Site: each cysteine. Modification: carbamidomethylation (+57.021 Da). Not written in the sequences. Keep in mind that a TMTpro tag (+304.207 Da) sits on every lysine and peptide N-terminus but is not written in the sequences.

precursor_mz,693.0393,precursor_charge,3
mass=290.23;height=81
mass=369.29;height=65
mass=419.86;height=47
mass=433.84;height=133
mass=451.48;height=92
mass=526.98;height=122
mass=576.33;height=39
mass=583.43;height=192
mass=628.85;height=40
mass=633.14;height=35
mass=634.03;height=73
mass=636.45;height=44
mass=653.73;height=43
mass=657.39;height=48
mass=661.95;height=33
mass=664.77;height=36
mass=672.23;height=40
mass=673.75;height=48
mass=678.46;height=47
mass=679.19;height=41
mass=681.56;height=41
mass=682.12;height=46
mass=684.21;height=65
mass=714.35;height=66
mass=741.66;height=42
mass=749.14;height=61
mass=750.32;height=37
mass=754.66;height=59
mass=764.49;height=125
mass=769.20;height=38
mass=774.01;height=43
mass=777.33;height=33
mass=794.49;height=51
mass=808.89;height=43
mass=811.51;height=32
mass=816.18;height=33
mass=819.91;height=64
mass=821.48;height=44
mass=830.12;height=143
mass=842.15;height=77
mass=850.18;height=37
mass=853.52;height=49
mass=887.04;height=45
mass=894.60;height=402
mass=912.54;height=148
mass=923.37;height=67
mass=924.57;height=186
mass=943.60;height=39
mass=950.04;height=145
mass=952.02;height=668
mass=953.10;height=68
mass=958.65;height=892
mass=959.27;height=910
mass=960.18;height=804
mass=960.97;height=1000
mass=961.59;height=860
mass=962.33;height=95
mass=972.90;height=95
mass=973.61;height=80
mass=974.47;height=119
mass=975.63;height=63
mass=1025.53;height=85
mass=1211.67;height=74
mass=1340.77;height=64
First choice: KEWLTNFMEDR (99%)
Modifications: only the fixed ones
Formula: C81[13C]14H147N19[15N]4O26S
Calculated mass: 2076.0959 Da
Mass error: +0.1 ppm
Matched intensity: 25%
Cleavages seen: 9 of 10
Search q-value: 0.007
Measured neutral mass: 2076.096 Da
Peaks accounted for:
mass=290.23;height=81 "y2"
mass=369.29;height=65 "unassigned"
mass=419.86;height=47 "unassigned"
mass=433.84;height=133 "b2^2+"
mass=451.48;height=92 "unassigned"
mass=526.98;height=122 "b3^2+"
mass=576.33;height=39 "unassigned"
mass=583.43;height=192 "b4^2+"
mass=628.85;height=40 "unassigned"
mass=633.14;height=35 "unassigned"
mass=634.03;height=73 "b5^2+"
mass=636.45;height=44 "unassigned"
mass=653.73;height=43 "unassigned"
mass=657.39;height=48 "unassigned"
mass=661.95;height=33 "unassigned"
mass=664.77;height=36 "unassigned"
mass=672.23;height=40 "unassigned"
mass=673.75;height=48 "unassigned"
mass=678.46;height=47 "unassigned"
mass=679.19;height=41 "unassigned"
mass=681.56;height=41 "unassigned"
mass=682.12;height=46 "unassigned"
mass=684.21;height=65 "unassigned"
mass=714.35;height=66 "unassigned"
mass=741.66;height=42 "unassigned"
mass=749.14;height=61 "unassigned"
mass=750.32;height=37 "unassigned"
mass=754.66;height=59 "unassigned"
mass=764.49;height=125 "b7^2+"
mass=769.20;height=38 "unassigned"
mass=774.01;height=43 "unassigned"
mass=777.33;height=33 "unassigned"
mass=794.49;height=51 "unassigned"
mass=808.89;height=43 "unassigned"
mass=811.51;height=32 "y6"
mass=816.18;height=33 "unassigned"
mass=819.91;height=64 "unassigned"
mass=821.48;height=44 "unassigned"
mass=830.12;height=143 "b8^2+"
mass=842.15;height=77 "unassigned"
mass=850.18;height=37 "unassigned"
mass=853.52;height=49 "unassigned"
mass=887.04;height=45 "unassigned"
mass=894.60;height=402 "b9^2+"
mass=912.54;height=148 "y7"
mass=923.37;height=67 "unassigned"
mass=924.57;height=186 "unassigned"
mass=943.60;height=39 "unassigned"
mass=950.04;height=145 "unassigned"
mass=952.02;height=668 "b10^2+"
mass=953.10;height=68 "unassigned"
mass=958.65;height=892 "unassigned"
mass=959.27;height=910 "unassigned"
mass=960.18;height=804 "unassigned"
mass=960.97;height=1000 "unassigned"
mass=961.59;height=860 "unassigned"
mass=962.33;height=95 "unassigned"
mass=972.90;height=95 "unassigned"
mass=973.61;height=80 "unassigned"
mass=974.47;height=119 "unassigned"
mass=975.63;height=63 "unassigned"
mass=1025.53;height=85 "y8"
mass=1211.67;height=74 "y9"
mass=1340.77;height=64 "y10"

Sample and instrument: This one is from Mus musculus. The protease here was trypsin. Instrument: Orbitrap Eclipse, CID. Expect fragment mass errors of up to 0.5 m/z.